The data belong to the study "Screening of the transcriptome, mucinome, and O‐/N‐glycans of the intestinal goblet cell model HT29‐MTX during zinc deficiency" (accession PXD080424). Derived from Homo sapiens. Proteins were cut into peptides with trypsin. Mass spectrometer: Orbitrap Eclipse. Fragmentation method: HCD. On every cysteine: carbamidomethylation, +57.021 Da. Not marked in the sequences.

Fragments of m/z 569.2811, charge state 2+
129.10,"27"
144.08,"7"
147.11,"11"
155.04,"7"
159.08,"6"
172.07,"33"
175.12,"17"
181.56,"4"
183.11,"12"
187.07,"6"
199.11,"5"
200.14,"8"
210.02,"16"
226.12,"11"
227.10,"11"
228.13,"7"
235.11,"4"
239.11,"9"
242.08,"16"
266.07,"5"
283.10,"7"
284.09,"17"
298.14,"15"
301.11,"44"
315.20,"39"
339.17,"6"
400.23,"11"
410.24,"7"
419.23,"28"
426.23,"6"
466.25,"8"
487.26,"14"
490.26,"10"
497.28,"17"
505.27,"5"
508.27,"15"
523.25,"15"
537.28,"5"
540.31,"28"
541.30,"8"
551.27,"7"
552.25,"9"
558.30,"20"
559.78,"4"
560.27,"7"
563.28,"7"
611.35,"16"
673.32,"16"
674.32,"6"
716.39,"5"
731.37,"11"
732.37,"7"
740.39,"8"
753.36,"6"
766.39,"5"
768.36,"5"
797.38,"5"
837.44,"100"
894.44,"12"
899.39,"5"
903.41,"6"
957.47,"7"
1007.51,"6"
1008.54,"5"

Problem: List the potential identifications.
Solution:
- NGEPEAPQPAK | 99%

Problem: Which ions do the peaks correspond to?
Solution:
mz,ion
147.11,y1
315.20,y3
540.31,y5
611.35,y6
740.39,y7
837.44,y8
419.23,y8++
172.07,b2
301.11,b3
129.10,y1-H2O
200.14,y2-H2O
426.23,y4-NH3
155.04,b2-NH3
283.10,b3-H2O
284.09,b3-NH3
144.08,a2
560.27,prec-H2O++
159.08,GE-CO internal
187.07,GE internal
199.11,EP-CO internal
226.12,PQ internal
227.10,EP internal
298.14,PEA internal
523.25,PEAPQ internal

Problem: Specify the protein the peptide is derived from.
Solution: Isoform B of Annexin A13 (ANXA13, P27216-2), residues 38 to 48.

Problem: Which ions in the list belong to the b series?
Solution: b2 and b3.

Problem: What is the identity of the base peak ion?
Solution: The peak at m/z 837.44 is the ion y8, which here means the last 8 residues (PEAPQPAK), charge 1+.